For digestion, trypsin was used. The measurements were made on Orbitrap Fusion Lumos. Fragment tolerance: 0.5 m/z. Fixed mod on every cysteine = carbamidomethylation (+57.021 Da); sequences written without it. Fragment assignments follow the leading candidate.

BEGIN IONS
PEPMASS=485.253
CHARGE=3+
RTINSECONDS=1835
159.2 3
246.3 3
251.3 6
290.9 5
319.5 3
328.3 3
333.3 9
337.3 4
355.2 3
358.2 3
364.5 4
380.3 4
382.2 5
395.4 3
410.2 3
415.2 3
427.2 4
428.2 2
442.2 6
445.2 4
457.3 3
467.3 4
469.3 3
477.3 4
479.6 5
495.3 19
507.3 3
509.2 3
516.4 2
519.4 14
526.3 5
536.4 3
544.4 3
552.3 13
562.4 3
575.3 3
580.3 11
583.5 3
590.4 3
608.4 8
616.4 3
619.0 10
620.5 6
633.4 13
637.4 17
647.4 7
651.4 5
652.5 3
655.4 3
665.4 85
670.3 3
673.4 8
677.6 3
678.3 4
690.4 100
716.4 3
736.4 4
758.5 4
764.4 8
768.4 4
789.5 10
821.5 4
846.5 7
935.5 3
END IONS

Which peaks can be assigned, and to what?
| m/z | ion |
|---|---|
| 246.3 | y2 |
| 519.4 | y4 |
| 633.4 | y5 |
| 690.4 | y6 |
| 789.5 | y7 |
| 395.4 | y7(2+) |
| 846.5 | y8 |
| 251.3 | b2 |
| 380.3 | b3 |
| 495.3 | b4 |
| 608.4 | b5 |
| 665.4 | b6 |
| 764.4 | b7 |
| 821.5 | b8 |
| 935.5 | b9 |
| 616.4 | y5-NH3 |
| 673.4 | y6-NH3 |
| 647.4 | b6-H2O |
| 552.3 | b10-H2O(2+) |
| 580.3 | a5 |
| 637.4 | a6 |
| 333.3 | y3 or b6(2+) |
| 159.2 | immonium W |

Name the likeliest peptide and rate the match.
IHEDLGVGNWSVK
Posterior probability: 99%

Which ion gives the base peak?
The peak at m/z 690.4 is y6: the last 6 residues (GNWSVK), charge 1+.